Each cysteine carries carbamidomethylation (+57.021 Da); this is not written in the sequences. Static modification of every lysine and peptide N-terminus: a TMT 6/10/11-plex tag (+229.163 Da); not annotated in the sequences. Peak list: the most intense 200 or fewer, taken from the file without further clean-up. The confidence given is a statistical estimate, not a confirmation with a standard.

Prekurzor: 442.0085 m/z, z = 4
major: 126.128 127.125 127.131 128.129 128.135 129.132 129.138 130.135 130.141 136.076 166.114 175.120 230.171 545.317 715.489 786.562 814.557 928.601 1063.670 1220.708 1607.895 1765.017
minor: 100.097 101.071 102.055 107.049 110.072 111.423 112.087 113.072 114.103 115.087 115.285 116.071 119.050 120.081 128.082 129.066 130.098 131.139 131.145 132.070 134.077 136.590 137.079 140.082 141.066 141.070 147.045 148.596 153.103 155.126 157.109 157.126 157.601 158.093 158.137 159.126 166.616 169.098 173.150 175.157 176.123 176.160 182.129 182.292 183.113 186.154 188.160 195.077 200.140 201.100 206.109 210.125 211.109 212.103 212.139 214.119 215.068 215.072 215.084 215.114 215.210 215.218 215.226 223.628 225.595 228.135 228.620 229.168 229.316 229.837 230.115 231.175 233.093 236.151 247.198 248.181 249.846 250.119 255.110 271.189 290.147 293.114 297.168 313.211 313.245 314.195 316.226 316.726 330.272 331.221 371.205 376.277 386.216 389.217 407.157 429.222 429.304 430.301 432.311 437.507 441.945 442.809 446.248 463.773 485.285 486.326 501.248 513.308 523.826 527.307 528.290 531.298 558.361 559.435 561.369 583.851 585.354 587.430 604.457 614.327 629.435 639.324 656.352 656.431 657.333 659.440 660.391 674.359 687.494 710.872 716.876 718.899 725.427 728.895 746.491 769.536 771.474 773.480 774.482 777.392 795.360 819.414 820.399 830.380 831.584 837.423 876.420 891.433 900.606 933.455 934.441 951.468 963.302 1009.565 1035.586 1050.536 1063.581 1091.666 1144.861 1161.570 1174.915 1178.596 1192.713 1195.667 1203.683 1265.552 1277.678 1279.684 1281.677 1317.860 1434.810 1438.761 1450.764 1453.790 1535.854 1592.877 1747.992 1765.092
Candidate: KQVNYEVDRR
Match probability: 0.99
Also possible: n/a
Modifications: only the fixed ones | Theoretical neutral mass: 1764.0048 Da | Backbone bonds with an ion: 9 of 9 | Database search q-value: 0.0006 | From protein: Acetyl-CoA carboxylase 1 (ACACA, Q13085) | Position in protein: 1338-1347 | Organism: Homo sapiens
Peaks accounted for: 175.120 is y1; 331.221 is y2; 166.114 is y2²⁺; 446.248 is y3; 223.628 is y3²⁺; 545.317 is y4; 674.359 is y5; 837.423 is y6; 951.468 is y7; 1050.536 is y8; 1178.596 is y9; 587.430 is b1; 715.489 is b2; 814.557 is b3; 928.601 is b4; 1091.666 is b5; 1220.708 is b6; 660.391 is b7²⁺; 1434.810 is b8; 157.109 is y1-H2O; 158.093 is y1-NH3; 313.211 is y2-H2O; 314.195 is y2-NH3; 157.601 is y2-NH3²⁺; 429.222 is y3-NH3; 215.114 is y3-NH3²⁺; 527.307 is y4-H2O; 528.290 is y4-NH3; 656.352 is y5-H2O; 657.333 is y5-NH3; 819.414 is y6-H2O; 820.399 is y6-NH3; 933.455 is y7-H2O; 934.441 is y7-NH3; 1161.570 is y9-NH3; 1203.683 is b6-NH3; 559.435 is a1; 687.494 is a2; 786.562 is a3; 900.606 is a4; 1063.670 is a5; 1192.713 is a6; 437.507 is precursor-H2O⁴⁺; 1765.017 is precursor; 200.140 is int(QV-CO); 214.119 is int(VN); 228.135 is int(QV); 293.114 is int(YE); 371.205 is int(VDR); 407.157 is int(NYE); 101.071 is Imm-Q; 102.055 is Imm-E; 112.087 is Imm-R-NH3; 136.076 is Imm-Y; 230.171 is intact tag; 126.128 is reporter; 127.125 is reporter; 127.131 is reporter; 128.129 is reporter; 128.135 is reporter; 129.132 is reporter; 129.138 is reporter; 130.135 is reporter; 130.141 is reporter; 131.139 is reporter; 131.145 is reporter; 137.079 is Imm-Y+i; 166.616 is y2²⁺+i; 176.123 is y1+i; 231.175 is intact tag+i

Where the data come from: The origin of the sample is Homo sapiens. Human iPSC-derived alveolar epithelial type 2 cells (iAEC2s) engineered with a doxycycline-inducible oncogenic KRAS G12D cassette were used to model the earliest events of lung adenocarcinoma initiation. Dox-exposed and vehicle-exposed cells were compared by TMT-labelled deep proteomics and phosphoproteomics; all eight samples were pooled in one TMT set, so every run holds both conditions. Sample details: strain: iPSC line with NKX2-1 GFP and SFTPC tdTomato reporters; material: iPSC-derived alveolar epithelial type 2 cells; genotype: doxycycline-inducible KRAS G12D in AAVS1; extract: whole proteome; tmt mix: doxycycline vs vehicle. enzyme=trypsin. Spectra were acquired on Q Exactive HF-X. Fragment m/z values are singly charged equivalents where a charge could be assigned, and as recorded otherwise.